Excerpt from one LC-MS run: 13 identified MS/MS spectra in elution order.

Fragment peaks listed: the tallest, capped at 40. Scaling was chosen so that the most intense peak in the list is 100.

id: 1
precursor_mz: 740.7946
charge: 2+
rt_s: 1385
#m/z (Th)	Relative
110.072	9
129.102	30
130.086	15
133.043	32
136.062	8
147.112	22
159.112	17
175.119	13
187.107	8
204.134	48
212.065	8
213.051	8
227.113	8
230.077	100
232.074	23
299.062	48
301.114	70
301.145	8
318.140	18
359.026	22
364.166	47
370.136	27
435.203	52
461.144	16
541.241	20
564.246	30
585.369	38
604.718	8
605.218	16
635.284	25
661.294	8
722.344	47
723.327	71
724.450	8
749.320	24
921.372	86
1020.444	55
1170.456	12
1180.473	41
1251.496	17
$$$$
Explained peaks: 147.112 = y1+ | 204.134 = y2+ | 364.166 = y3+ | 435.203 = y4+ | 564.246 = y5+ | 635.284 = y6+ | 318.140 = y6++ | 749.320 = y7+ | 921.372 = y8+ | 1020.444 = y9+ | 1180.473 = y10+ | 1251.496 = y11+ | 230.077 = b2+ | 301.114 = b3+ | 461.144 = b4+ | 129.102 = y1-H2O+ | 130.086 = y1-NH3+ | 187.107 = y2-NH3+ | 212.065 = b2-H2O+ | 213.051 = b2-NH3+ | 232.074 = internal AC[+57.0215] | 133.043 = C(cam) immonium
Proposed peptide: DNAC[+57.0215]VD[+57.0215]NAEAC[+57.0215]GK
Certainty: 0.90
Formula: C55H89N19O25S2
Explained intensity: 67%

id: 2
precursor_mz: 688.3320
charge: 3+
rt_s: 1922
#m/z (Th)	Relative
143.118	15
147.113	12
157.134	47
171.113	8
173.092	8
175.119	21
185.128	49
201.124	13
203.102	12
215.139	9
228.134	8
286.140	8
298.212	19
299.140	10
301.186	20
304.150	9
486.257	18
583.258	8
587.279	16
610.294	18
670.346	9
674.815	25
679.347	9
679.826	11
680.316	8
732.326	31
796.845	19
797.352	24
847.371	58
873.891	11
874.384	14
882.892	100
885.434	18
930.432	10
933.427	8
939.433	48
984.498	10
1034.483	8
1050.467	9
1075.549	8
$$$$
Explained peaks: 175.119 = y1+ | 610.294 = y11++ | 674.815 = y12++ | 732.326 = y13++ | 796.845 = y14++ | 847.371 = y15++ | 882.892 = y16++ | 939.433 = y17++ | 185.128 = b2+ | 298.212 = b3+ | 873.891 = y16-H2O++ | 874.384 = y16-NH3++ | 930.432 = y17-H2O++ | 157.134 = a2+ | 173.092 = internal AT | 797.352 = y14++ iso1
Proposed peptide: ALIATEDENTNAGTESNRR at M+1
Certainty: 0.90
Formula: C81H136N28O35
Explained intensity: 66%

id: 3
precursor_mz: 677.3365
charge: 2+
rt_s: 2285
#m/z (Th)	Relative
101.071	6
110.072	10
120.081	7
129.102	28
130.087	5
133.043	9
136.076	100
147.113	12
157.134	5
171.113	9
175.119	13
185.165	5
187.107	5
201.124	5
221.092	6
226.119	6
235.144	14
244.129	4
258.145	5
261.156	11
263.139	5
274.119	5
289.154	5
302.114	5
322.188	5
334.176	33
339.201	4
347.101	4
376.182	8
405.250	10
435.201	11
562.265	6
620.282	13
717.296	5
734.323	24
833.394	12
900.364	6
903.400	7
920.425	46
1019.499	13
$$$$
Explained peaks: 147.113 = y1+ | 435.201 = y3+ | 620.282 = y5+ | 734.323 = y6+ | 833.394 = y7+ | 920.425 = y8+ | 1019.499 = y9+ | 171.113 = b2+ | 334.176 = b3+ | 129.102 = y1-H2O+ | 130.087 = y1-NH3+ | 258.145 = y2-NH3+ | 717.296 = y6-NH3+ | 903.400 = y8-NH3+ | 187.107 = internal VS | 221.092 = internal GY | 235.144 = internal YV-CO | 263.139 = internal YV | 101.071 = Q immonium | 133.043 = C(cam) immonium | 136.076 = Y immonium
Proposed peptide: LGYVSVNGQC[+57.0215]QK at M+1
Certainty: 0.99
Formula: C57H93N17O19S
Explained intensity: 75%

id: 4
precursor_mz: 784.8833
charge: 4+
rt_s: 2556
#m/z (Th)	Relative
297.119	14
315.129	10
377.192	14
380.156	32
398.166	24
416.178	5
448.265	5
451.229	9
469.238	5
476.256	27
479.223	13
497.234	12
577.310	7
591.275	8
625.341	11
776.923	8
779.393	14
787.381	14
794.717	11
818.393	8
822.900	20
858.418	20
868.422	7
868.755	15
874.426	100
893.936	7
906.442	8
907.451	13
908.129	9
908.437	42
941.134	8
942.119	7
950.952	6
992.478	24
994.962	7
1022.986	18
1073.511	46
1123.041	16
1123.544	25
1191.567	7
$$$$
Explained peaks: 591.275 = y5+ | 787.381 = y14++ | 822.900 = y15++ | 858.418 = y16++ | 893.936 = y17++ | 950.952 = y18++ | 1022.986 = y20++ | 1123.041 = y22++ | 1191.567 = y23++ | 794.717 = y23+++ | 818.393 = y24+++ | 874.426 = y26+++ | 907.451 = y27+++ | 941.134 = y28+++ | 315.129 = b3+ | 416.178 = b4+ | 297.119 = b3-H2O+ | 398.166 = b4-H2O+ | 497.234 = b5-H2O+ | 377.192 = internal PAAH | 577.310 = internal PAAHVT | 1123.544 = y22++ iso1
Proposed peptide: EGQTVPAAHVTGSNAAASTNVVRPNDDTAER at M+1
Certainty: 0.90
Formula: C127H207N43O50
Explained intensity: 56%

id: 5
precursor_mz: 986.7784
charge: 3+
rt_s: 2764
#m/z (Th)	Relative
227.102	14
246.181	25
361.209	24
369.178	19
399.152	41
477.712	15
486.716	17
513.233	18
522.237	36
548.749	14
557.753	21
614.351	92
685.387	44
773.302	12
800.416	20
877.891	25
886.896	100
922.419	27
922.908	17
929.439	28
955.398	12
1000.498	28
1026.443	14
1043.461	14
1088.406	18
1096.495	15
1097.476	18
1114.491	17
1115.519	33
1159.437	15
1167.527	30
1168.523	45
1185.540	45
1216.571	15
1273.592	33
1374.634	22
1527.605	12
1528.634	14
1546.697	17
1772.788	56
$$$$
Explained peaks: 246.181 = y2+ | 361.209 = y3+ | 614.351 = y6+ | 685.387 = y7+ | 800.416 = y8+ | 1000.498 = y10+ | 1115.519 = y11+ | 1216.571 = y12+ | 1273.592 = y13+ | 1374.634 = y14+ | 1546.697 = y16+ | 1772.788 = y18+ | 886.896 = y18++ | 922.419 = y19++ | 486.716 = b8++ | 1043.461 = b9+ | 522.237 = b9++ | 1114.491 = b10+ | 557.753 = b10++ | 1185.540 = b11+ | 877.891 = y18-H2O++ | 955.398 = b8-NH3+ | 477.712 = b8-H2O++ | 1026.443 = b9-NH3+ | 513.233 = b9-H2O++ | 1096.495 = b10-H2O+ | 1097.476 = b10-NH3+ | 548.749 = b10-H2O++ | 1167.527 = b11-H2O+ | 1168.523 = b11-NH3+ | 227.102 = internal PE | 369.178 = internal AAPE | 399.152 = internal PEGD
Proposed peptide: QQKEEEEAAAAPEGDTGTDAEDAPGVDVK at M+1
Certainty: 0.99
Formula: C120H189N33O54
Explained intensity: 89%

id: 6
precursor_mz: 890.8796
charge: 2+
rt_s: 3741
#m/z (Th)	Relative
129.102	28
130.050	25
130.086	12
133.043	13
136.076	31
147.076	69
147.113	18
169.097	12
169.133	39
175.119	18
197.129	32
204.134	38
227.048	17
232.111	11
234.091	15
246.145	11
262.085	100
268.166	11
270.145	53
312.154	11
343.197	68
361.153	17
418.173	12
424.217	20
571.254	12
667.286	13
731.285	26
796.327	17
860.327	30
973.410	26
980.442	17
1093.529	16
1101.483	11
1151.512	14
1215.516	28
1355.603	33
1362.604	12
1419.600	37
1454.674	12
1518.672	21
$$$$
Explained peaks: 147.113 = y1+ | 204.134 = y2+ | 424.217 = y4+ | 571.254 = y5+ | 731.285 = y6+ | 860.327 = y7+ | 973.410 = y8+ | 1215.516 = y10+ | 1419.600 = y12+ | 1518.672 = y13+ | 262.085 = b2+ | 361.153 = b3+ | 418.173 = b4+ | 129.102 = y1-H2O+ | 130.086 = y1-NH3+ | 667.286 = y6-CH4SO+ | 796.327 = y7-CH4SO+ | 1151.512 = y10-CH4SO+ | 1355.603 = y12-CH4SO+ | 1454.674 = y13-CH4SO+ | 234.091 = a2+ | 133.043 = C(cam) immonium | 136.076 = Y immonium
Proposed peptide: TC[+57.0215]VGFNQLEC[+57.0215]M[+15.9949]GYGK at M+1
Certainty: 0.99
Formula: C74H114N20O25S3
Explained intensity: 57%

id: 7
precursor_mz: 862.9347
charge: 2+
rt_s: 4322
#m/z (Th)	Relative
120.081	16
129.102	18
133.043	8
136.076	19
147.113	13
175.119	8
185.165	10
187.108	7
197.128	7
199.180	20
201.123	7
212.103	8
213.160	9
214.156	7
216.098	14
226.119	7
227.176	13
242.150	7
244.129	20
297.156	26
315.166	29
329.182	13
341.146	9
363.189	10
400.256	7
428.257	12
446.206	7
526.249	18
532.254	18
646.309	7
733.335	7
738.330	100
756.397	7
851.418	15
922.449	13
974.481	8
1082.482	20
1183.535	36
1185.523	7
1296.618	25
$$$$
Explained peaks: 147.113 = y1+ | 363.189 = y3+ | 526.249 = y4+ | 738.330 = y6+ | 851.418 = y7+ | 922.449 = y8+ | 1082.482 = y9+ | 1183.535 = y10+ | 1296.618 = y11+ | 187.108 = b2+ | 315.166 = b3+ | 428.257 = b4+ | 129.102 = y1-H2O+ | 297.156 = b3-H2O+ | 400.256 = a4+ | 199.180 = internal IL-CO | 214.156 = internal QI-CO | 216.098 = internal SQ | 227.176 = internal IL | 242.150 = internal QI | 329.182 = internal SQI | 446.206 = internal LTC[+57.0215]A | 133.043 = C(cam) immonium | 136.076 = Y immonium
Proposed peptide: VSQILTC[+57.0215]AIPDYSEK at M+1
Certainty: 0.99
Formula: C75H122N18O26S
Explained intensity: 75%

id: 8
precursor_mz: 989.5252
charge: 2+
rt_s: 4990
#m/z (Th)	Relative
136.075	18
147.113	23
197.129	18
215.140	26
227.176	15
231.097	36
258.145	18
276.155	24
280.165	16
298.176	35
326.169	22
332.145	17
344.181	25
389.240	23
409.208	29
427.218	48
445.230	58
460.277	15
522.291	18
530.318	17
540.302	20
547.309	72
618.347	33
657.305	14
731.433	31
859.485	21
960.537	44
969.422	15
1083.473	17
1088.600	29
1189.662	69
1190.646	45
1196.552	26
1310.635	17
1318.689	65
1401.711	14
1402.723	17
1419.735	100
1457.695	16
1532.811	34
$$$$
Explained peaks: 147.113 = y1+ | 276.155 = y2+ | 389.240 = y3+ | 460.277 = y4+ | 547.309 = y5+ | 618.347 = y6+ | 731.433 = y7+ | 859.485 = y8+ | 960.537 = y9+ | 1088.600 = y10+ | 1318.689 = y12+ | 1419.735 = y13+ | 1532.811 = y14+ | 215.140 = b2+ | 445.230 = b4+ | 258.145 = y2-H2O+ | 1401.711 = y13-H2O+ | 197.129 = b2-H2O+ | 298.176 = b3-H2O+ | 427.218 = b4-H2O+ | 540.302 = b5-H2O+ | 231.097 = internal TE | 326.169 = internal TEL-H2O | 332.145 = internal TTE | 344.181 = internal TEL | 1402.723 = y13-H2O+ iso1
Proposed peptide: LTTELTETQTQLASALEK at M+1
Certainty: 0.98
Formula: C84H145N21O33
Explained intensity: 72%

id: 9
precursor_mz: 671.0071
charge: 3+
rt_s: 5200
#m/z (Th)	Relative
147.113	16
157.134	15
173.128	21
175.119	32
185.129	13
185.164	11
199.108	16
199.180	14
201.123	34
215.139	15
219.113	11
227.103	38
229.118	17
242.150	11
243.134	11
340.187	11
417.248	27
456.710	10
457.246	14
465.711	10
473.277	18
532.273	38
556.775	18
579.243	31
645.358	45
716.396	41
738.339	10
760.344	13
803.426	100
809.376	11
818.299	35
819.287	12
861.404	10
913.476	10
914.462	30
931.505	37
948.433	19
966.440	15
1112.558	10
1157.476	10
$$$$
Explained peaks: 175.119 = y1+ | 417.248 = y3+ | 532.273 = y4+ | 645.358 = y5+ | 716.396 = y6+ | 803.426 = y7+ | 966.440 = b8+ | 913.476 = y8-H2O+ | 914.462 = y8-NH3+ | 457.246 = y8-H2O++ | 861.404 = b7-H2O+ | 948.433 = b8-H2O+ | 157.134 = internal AL-CO | 173.128 = internal SL-CO | 185.129 = internal AL | 201.123 = internal SL | 215.139 = internal IT | 229.118 = internal LD | 242.150 = internal LQ | 243.134 = internal EI
Proposed peptide: EYKDEITSLQSALDLER at M+1
Certainty: 0.90
Formula: C86H140N22O33
Explained intensity: 60%

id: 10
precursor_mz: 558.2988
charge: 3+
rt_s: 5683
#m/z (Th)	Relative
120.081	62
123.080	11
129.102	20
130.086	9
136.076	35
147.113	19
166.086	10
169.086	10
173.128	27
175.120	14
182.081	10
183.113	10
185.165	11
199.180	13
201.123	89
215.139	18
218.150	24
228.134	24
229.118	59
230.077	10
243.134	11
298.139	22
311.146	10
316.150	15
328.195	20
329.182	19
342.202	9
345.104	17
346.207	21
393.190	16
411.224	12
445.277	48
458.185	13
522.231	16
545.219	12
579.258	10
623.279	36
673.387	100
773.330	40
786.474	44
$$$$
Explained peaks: 147.113 = y1+ | 218.150 = y2+ | 346.207 = y3+ | 445.277 = y4+ | 673.387 = y6+ | 786.474 = y7+ | 229.118 = b2+ | 316.150 = b3+ | 773.330 = b7+ | 129.102 = y1-H2O+ | 130.086 = y1-NH3+ | 329.182 = y3-NH3+ | 328.195 = y6-H2O++ | 298.139 = b3-H2O+ | 411.224 = b4-H2O+ | 201.123 = a2+ | 228.134 = internal IN | 230.077 = internal ND | 342.202 = internal DLL | 345.104 = internal NDD | 458.185 = internal INDD
Proposed peptide: VESINDDLLDIVQAK at M+1
Certainty: 0.99
Formula: C72H122N18O27
Explained intensity: 65%

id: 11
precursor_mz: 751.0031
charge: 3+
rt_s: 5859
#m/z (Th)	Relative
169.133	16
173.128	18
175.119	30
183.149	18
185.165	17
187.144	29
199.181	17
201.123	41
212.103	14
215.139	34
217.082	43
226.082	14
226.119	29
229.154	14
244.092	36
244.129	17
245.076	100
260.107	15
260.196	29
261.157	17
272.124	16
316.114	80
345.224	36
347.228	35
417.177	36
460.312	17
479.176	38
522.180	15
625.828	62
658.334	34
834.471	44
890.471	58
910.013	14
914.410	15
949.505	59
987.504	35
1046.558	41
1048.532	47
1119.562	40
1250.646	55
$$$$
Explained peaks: 260.196 = y2+ | 347.228 = y3+ | 460.312 = y4+ | 834.471 = y7+ | 949.505 = y8+ | 1250.646 = y11+ | 625.828 = y11++ | 245.076 = b2+ | 316.114 = b3+ | 479.176 = b4+ | 217.082 = a2+ | 173.128 = internal LS-CO | 187.144 = internal TI-CO | 201.123 = internal LS | 215.139 = internal TI | 226.082 = internal NE-H2O | 244.092 = internal NE | 417.177 = internal DPGF | 522.180 = internal YNED
Proposed peptide: DEAYYNEDPGFDC[+57.0215]TILSLK at M+1
Certainty: 0.95
Formula: C99H144N22O36S
Explained intensity: 59%

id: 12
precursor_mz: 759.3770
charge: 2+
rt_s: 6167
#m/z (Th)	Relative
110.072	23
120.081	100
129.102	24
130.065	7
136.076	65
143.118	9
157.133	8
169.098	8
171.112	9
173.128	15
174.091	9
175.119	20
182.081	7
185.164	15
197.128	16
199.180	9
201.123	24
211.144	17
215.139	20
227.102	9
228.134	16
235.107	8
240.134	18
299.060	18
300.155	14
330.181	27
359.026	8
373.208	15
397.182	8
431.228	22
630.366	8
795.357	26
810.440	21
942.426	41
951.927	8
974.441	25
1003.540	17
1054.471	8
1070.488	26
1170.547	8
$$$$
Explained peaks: 175.119 = y1+ | 795.357 = y6+ | 942.426 = y7+ | 1070.488 = y8+ | 201.123 = b2+ | 330.181 = b3-H2O+ | 173.128 = a2+ | 120.081 = F immonium
Proposed peptide: ISFVQFFEENTR at M+1
Certainty: 0.90
Formula: C70H101N17O21
Explained intensity: 37%

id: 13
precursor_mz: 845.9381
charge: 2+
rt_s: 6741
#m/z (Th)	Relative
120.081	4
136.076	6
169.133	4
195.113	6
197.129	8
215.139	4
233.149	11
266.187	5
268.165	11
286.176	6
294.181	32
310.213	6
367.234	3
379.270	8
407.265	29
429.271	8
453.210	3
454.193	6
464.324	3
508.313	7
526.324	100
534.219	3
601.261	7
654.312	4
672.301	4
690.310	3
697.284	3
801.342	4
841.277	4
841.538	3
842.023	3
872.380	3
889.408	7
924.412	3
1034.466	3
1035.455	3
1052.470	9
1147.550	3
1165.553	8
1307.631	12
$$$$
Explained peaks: 233.149 = y2+ | 429.271 = y4+ | 526.324 = y5+ | 889.408 = b9+ | 1052.470 = b10+ | 1165.553 = b11+ | 215.139 = y2-H2O+ | 508.313 = y5-H2O+ | 453.210 = b5-H2O+ | 454.193 = b5-NH3+ | 601.261 = b6-NH3+ | 672.301 = b7-NH3+ | 801.342 = b8-NH3+ | 872.380 = b9-NH3+ | 1034.466 = b10-H2O+ | 1147.550 = b11-H2O+ | 169.133 = internal PV-CO | 195.113 = internal PP | 197.129 = internal PV | 294.181 = internal PPV | 310.213 = internal PVL | 407.265 = internal IPPV | 120.081 = F immonium | 136.076 = Y immonium
Proposed peptide: QAGVDFAEAYIPPVLT
Certainty: 0.90
Formula: C79H119N17O24
Explained intensity: 79%

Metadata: Sample: Giardia lamblia ATCC 50803. The sample: material: trophozoite cells; medium: TYI-S-33; strain: WB-C6; genotype: parental, metronidazole sensitive. Cleaved with trypsin. Instrument: Q Exactive Plus (fragmentation by HCD).